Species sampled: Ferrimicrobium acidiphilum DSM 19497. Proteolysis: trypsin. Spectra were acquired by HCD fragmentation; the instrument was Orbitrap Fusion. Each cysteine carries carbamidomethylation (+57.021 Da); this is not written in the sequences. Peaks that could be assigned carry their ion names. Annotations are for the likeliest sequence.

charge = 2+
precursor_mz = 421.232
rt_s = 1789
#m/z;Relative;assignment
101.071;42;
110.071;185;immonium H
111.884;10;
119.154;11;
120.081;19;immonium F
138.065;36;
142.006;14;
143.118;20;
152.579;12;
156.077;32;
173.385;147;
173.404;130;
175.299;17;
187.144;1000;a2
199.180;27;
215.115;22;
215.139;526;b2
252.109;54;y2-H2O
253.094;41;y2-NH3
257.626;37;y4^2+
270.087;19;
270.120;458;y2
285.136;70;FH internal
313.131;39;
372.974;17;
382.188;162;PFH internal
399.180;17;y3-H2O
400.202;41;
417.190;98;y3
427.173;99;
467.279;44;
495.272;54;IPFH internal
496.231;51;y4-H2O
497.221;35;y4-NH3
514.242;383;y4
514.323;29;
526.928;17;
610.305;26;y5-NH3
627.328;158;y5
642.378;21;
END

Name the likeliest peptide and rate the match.
TLIPFHN - 95%

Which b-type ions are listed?
b2.

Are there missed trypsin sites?
Missed sites: 0.

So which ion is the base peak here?
mz=187.144; ion=a2; description=the first 2 residues (TL), charge 1+, minus CO